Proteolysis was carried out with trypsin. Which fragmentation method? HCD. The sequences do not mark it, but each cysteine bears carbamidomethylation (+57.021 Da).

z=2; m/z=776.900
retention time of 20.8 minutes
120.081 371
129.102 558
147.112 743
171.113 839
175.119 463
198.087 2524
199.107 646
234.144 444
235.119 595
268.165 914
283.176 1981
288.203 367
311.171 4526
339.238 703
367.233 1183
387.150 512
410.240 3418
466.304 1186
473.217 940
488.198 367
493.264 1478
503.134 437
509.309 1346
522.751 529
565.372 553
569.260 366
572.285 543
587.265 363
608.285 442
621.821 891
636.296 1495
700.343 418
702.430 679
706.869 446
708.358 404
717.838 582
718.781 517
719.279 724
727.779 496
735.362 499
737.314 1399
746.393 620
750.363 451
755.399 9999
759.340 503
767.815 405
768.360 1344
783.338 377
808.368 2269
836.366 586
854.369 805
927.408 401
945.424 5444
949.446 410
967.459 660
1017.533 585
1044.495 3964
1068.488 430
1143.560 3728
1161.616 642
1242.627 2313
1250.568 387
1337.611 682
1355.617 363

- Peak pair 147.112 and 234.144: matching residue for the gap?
  The residue mass of serine (S) is 87.032, which matches the gap of 87.032.

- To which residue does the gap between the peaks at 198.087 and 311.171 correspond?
  The match is leucine or isoleucine (L/I): gap 113.084, residue mass 113.084.

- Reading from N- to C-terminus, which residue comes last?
  Lysine, symbol K.

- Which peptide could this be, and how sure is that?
  [+43.0058]-PGLVVVHAEDGTTSK
Certainty: 0.99

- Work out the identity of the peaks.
  y1-H2O 129.10 | y1 147.11 | int. GL 171.11 | b2 198.09 | y2 234.14 | a3 283.18 | b3 311.17 | b4 410.24 | y9²⁺ 473.22 | y5 493.26 | b5 509.31 | y10²⁺ 522.75 | y11²⁺ 572.29 | y6 608.29 | y12²⁺ 621.82 | y14²⁺ 706.87 | y8 808.37 | y9-H2O 927.41 | y9 945.42 | y10 1044.50 | y11 1143.56 | y12 1242.63

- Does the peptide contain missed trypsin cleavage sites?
  There are none.

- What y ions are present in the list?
  y1, y2, y5, y6, y8, y9, y10, y11, y12 and y14.

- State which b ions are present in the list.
  b2, b3, b4 and b5.

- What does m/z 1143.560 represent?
  You are looking at y11 at m/z 1143.560, which corresponds to the last 11 residues (VVHAEDGTTSK), charge 1+.